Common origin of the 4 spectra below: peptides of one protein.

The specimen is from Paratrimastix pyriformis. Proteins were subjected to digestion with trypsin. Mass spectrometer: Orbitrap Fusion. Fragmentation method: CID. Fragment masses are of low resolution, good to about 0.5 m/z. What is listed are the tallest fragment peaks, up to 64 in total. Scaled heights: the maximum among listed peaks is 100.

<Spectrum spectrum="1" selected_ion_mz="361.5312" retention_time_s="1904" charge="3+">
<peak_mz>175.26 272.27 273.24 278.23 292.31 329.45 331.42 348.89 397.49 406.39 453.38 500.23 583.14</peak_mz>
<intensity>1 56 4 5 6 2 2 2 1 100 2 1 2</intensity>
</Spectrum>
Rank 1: [+229.1629]-ESHLDPR
Chance of being right: 98%
Close rivals: none found
Peak annotations:
b5^2: 406.39
y2: 272.27
b3^2: 292.31
b4^2: 348.89
b3: 583.14
y4: 500.23

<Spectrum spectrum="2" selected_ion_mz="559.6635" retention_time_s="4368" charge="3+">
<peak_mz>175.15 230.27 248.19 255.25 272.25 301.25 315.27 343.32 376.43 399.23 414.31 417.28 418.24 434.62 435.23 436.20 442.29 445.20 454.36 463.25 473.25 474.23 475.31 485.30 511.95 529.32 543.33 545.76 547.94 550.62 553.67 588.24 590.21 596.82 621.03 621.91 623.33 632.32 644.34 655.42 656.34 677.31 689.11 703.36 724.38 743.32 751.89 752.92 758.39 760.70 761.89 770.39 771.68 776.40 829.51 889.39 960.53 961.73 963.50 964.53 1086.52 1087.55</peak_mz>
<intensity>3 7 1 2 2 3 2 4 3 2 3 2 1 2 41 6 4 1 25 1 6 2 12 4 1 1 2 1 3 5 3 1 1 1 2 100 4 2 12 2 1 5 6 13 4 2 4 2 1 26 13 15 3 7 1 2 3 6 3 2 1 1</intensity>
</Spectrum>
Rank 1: [+229.1629]-ALAAVDK[+229.1629]DYPR
Chance of being right: 99%
Close rivals: none found
Peak annotations:
b8^2: 621.91
y3: 435.23
y5^2: 454.36
b6: 770.39
b9^2: 703.36
y10^2: 689.11
y3 13C: 436.20
b3: 485.30
b10^2: 751.89
b2: 414.31
y1: 175.15
b1: 301.25
y9^2: 632.32
y2: 272.25

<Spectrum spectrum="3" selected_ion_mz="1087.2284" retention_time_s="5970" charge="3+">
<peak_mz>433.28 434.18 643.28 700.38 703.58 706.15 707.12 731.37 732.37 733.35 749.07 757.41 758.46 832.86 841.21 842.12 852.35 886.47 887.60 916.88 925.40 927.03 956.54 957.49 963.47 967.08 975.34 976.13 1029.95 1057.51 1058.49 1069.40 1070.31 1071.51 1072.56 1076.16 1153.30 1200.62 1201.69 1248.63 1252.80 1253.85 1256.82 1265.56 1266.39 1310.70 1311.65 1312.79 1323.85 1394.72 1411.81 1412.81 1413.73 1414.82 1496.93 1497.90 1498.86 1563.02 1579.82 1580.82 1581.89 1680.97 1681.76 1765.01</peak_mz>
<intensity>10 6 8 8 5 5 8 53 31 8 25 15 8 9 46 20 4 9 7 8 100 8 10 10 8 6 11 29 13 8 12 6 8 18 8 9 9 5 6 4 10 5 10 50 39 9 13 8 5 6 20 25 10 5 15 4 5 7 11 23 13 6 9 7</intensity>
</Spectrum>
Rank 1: [+42.0106]-MEAK[+229.1629]PQEPQTPAPSPAQEGQEGGPLGK[+229.1629]
Chance of being right: 99%
Close rivals: none found
Peak annotations:
y17^2: 925.40
b4: 731.37
y23^2: 1265.56
y15^2: 841.21
b4 13C: 732.37
y13^2: 749.07
b10: 1411.81
y9: 1071.51
y13: 1496.93
y6: 757.41
y11-NH3: 1311.65
y18^2: 975.34
b12: 1579.82
y2: 433.28
b6: 956.54
b9: 1310.70
y7: 886.47
y11-NH3 13C: 1312.79
a7: 1057.51
y6 13C: 758.46
y9 13C: 1072.56
b10-NH3: 1394.72
y15: 1680.97
y10: 1200.62
y13 13C: 1497.90

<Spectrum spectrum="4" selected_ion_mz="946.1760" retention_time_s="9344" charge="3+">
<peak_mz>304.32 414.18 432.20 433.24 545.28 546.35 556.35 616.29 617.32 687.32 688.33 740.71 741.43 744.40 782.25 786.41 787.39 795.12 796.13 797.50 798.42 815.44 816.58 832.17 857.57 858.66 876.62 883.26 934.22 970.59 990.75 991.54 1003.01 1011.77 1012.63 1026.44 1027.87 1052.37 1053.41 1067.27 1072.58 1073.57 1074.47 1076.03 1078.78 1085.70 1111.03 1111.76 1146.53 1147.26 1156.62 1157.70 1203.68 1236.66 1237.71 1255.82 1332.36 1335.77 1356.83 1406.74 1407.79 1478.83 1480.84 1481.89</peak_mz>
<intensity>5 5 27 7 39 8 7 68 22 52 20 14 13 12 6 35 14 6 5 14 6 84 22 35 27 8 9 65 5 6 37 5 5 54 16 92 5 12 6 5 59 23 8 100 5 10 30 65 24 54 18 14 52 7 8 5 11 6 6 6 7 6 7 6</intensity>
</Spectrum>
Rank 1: [+229.1629]-LAAASTAPC[+57.0215]PPDVTVADLAVAALQER
Chance of being right: 99%
Close rivals: none found
Peak annotations:
b20^2: 1076.03
b19^2: 1026.44
b7: 815.44
y5: 616.29
y17^2: 883.26
b9: 1072.58
y19^2: 1011.77
y6: 687.32
y4: 545.28
b18^2: 990.75
y7: 786.41
b15-H2O^2: 832.17
b21^2: 1111.03
y3: 432.20
y8: 857.57
b22^2: 1146.53
b9 13C: 1073.57
b7 13C: 816.58
y5 13C: 617.32
y6 13C: 688.33
y11: 1156.62
b13^2: 740.71
y11 13C: 1157.70
y7 13C: 787.39
b7-H2O: 797.50
b6: 744.40
y10: 1085.70
b16^2: 876.62
y8 13C: 858.66
y4 13C: 546.35
y12-H2O: 1237.71
b13: 1480.84
b4: 556.35
y3 13C: 433.24
y13: 1356.83
b13 13C: 1481.89
b7-H2O 13C: 798.42
y9: 970.59
y12: 1255.82
b17^2: 934.22

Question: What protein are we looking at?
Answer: valine--tRNA ligase (PAPYR_5117, A0ABQ8UM49).

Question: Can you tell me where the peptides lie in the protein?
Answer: MEAKPQEPQTPAPSPAQEGQEGGPLGK (1-27), ESHLDPR (641-647), ALAAVDKDYPR (652-662), LAAASTAPCPPDVTVADLAVAALQER (1021-1046).

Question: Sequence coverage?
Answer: That is 71 of 1315 residues, so 5%.